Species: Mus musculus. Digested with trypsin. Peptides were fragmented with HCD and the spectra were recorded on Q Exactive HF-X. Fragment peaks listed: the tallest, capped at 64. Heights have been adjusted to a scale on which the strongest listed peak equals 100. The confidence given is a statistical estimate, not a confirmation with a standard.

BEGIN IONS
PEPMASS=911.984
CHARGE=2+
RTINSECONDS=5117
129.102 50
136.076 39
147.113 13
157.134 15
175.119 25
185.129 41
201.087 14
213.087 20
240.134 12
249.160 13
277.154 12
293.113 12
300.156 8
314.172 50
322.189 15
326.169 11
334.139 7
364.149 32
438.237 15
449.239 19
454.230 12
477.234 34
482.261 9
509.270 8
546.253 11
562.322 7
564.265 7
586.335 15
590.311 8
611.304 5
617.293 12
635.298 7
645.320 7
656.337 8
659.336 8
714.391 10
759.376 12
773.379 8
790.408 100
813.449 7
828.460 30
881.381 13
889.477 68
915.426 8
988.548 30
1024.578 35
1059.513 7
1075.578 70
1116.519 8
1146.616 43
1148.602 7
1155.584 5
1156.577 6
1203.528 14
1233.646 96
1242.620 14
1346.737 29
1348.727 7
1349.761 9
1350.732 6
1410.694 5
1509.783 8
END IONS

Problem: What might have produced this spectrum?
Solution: IAEYLSASVVPLEEFR
Confidence: confident

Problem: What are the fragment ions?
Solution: 136.076 immonium Y; 157.134 a2; 175.119 y1; 185.129 b2; 201.087 internal AE; 249.160 internal YL-CO; 277.154 internal YL; 293.113 internal EY; 314.172 b3; 322.189 y2; 364.149 internal AEY; 449.239 a4; 477.234 b4; 562.322 a5; 590.311 b5; 659.336 b6-H2O; 773.379 y6-NH3; 790.408 y6; 889.477 y7; 988.548 y8; 1075.578 y9; 1146.616 y10; 1233.646 y11; 1346.737 y12; 1509.783 y13

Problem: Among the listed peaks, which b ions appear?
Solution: b2, b3, b4 and b5.

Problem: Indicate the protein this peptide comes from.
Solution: Mdm2-binding protein (Mtbp, Q8BJS8), residues 215 to 230.

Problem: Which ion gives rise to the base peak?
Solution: The annotation at m/z 790.408 is y6, which stands for the last 6 residues (PLEEFR), charge 1+.

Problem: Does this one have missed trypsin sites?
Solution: None.